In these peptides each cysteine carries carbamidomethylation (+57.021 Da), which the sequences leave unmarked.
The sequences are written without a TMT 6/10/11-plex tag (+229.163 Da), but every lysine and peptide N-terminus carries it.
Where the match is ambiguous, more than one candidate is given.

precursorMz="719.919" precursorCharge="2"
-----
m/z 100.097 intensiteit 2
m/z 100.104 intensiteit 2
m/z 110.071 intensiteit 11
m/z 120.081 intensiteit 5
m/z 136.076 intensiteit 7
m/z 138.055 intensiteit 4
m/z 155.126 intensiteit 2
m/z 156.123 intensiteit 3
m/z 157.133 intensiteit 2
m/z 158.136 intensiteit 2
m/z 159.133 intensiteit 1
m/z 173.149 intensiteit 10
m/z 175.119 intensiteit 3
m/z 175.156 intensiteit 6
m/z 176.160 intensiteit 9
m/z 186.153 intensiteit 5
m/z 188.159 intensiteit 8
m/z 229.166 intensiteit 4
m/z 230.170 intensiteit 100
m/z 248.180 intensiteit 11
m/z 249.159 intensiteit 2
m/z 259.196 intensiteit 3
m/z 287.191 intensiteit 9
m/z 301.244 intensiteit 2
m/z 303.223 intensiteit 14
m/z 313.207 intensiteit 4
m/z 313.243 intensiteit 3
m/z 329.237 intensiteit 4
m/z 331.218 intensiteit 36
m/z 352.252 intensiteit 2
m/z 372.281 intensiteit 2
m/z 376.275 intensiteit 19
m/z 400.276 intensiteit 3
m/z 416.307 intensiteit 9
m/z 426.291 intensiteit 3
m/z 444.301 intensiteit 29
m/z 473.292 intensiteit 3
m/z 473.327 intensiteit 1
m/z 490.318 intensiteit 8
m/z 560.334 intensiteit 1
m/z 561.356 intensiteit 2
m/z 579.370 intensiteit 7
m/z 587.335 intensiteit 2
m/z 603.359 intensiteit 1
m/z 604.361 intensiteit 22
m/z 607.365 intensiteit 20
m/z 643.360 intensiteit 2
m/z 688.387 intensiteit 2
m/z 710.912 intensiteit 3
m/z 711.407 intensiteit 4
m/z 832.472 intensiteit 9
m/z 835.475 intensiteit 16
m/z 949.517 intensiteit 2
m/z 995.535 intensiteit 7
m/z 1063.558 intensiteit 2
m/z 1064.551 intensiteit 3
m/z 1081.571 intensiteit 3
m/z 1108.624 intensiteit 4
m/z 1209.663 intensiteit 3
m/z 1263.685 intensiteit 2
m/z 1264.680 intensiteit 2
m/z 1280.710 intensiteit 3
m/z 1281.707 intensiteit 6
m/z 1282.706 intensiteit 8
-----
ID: TLYLDNNK
P(correct): 99%
Other possibilities: none in contention
Mods: only the fixed ones; Calculated monoisotopic mass: 1437.8233 Da; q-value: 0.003; Specificity: one end was not made by the enzyme; Residues whose order the peaks leave open: L4-D5
Peak labels: 376.275 -> y1, 490.318 -> y2, 604.361 -> y3, 832.472 -> y5, 995.535 -> y6, 1108.624 -> y7, 331.218 -> b1, 444.301 -> b2, 607.365 -> b3, 835.475 -> b5, 949.517 -> b6, 1063.558 -> b7, 473.292 -> y2-NH3, 587.335 -> y3-NH3, 426.291 -> b2-H2O, 303.223 -> a1, 416.307 -> a2, 579.370 -> a3, 710.912 -> prec-H2O^2, 711.407 -> prec-NH3^2, 136.076 -> immonium Y, 230.170 -> whole tag

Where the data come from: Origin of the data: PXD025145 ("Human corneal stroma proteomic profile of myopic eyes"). organism=Homo sapiens. Sample details: run type: fraction series; material: corneal stroma tissue (surgical lenticule); clinical group: myopia; tmt channels: low myopia (3 pools) and high myopia (3 pools); fraction: fraction 11. Proteins were digested with trypsin. Tandem mass spectra were obtained on Q Exactive by means of HCD fragmentation.